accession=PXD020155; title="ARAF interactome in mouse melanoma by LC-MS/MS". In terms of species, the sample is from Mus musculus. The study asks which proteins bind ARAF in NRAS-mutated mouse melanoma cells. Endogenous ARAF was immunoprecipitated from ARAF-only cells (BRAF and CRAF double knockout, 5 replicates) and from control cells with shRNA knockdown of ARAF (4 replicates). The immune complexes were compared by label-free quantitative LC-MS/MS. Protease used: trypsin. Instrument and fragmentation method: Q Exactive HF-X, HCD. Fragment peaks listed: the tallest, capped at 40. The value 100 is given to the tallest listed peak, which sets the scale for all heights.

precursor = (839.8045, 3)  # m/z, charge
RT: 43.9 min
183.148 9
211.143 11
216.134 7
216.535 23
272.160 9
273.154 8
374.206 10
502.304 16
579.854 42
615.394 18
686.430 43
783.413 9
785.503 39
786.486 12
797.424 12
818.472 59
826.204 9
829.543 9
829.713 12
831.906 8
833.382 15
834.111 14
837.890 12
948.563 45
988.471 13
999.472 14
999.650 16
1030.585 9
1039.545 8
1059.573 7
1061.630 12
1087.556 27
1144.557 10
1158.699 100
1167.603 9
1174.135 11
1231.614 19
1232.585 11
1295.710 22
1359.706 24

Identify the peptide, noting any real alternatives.
* AVTEM[+15.9949]NGRIVGSKPLYVALAQRK 99%

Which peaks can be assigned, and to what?
502.304 is y4; 615.394 is y5; 686.430 is y6; 785.503 is y7; 948.563 is y8; 1158.699 is y10; 579.854 is y10++; 272.160 is b3; 1087.556 is b10; 1231.614 is b12; 1359.706 is b13; 1295.710 is b13-CH4SO; 818.472 is precursor-CH4SO+++; 183.148 is PL-CO internal; 211.143 is PL internal; 216.134 is SK internal; 273.154 is GSK internal; 374.206 is PLY internal

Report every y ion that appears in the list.
y4, y5, y6, y7, y8 and y10.

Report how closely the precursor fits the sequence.
Calc. m/z 839.8038, error +0.8 ppm.

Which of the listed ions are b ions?
b3, b10, b12 and b13.

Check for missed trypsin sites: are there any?
2, after R8 and R22.